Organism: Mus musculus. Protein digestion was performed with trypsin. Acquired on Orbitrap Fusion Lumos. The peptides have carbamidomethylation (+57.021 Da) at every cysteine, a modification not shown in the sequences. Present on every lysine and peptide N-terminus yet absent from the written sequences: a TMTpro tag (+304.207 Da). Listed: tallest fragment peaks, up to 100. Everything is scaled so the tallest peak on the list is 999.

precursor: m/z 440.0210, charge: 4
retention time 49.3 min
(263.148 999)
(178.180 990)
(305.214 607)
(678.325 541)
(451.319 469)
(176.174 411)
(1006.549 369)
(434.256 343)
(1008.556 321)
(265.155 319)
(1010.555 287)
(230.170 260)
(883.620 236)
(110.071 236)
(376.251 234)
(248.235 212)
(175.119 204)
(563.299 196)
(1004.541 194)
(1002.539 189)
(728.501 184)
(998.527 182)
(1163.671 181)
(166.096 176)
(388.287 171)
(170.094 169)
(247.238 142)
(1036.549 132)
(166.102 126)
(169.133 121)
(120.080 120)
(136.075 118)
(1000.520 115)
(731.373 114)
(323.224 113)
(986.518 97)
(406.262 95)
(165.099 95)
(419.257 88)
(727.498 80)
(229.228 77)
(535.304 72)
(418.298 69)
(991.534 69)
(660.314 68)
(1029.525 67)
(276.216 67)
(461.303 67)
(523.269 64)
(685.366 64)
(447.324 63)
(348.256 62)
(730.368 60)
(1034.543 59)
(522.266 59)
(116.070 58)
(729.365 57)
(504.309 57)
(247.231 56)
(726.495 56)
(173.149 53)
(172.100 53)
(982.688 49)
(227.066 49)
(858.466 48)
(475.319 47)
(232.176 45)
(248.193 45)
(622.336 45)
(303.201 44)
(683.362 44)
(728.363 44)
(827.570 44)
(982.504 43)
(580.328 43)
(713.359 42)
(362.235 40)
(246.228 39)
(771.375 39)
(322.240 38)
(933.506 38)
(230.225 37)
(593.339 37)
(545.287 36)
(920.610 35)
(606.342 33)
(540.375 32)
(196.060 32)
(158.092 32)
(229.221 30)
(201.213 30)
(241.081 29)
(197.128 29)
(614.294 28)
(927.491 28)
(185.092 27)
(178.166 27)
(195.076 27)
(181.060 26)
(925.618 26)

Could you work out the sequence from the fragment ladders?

The precursor at m/z 440.0210, charge 4+, has a neutral mass of 1756.055 Da.

Reading from the C-terminal end, the y series starts at water plus a proton (19.018):
y1 451.319: +432.301 = K(+304.21)
y2 883.620: +432.301 = K(+304.21)
y3 982.688: +99.068 = V
Gap between the last y ion and the whole peptide (MH+): 774.37 = unidentified residues

We read the b series from the N-terminus, starting from a proton (1.007):
b1 434.256: +433.249 = E with the terminal +304.21
b2 563.299: +129.043 = E
b3 678.325: +115.026 = D

Across the two ladders, b 678.325 to the complement of y 982.688: 97.06 = P

Matched peptide: EEDPVKK. Calculated mass: 1756.055 Da.

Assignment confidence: 99%
Annotation: whole tag (305.214), a1 (406.262), b1 (434.256), y1 (451.319), a2 (535.304), y4^2 (540.375), b2-H2O (545.287), b2 (563.299), b3-H2O (660.314), b3 (678.325), y2 (883.620), y3 (982.688)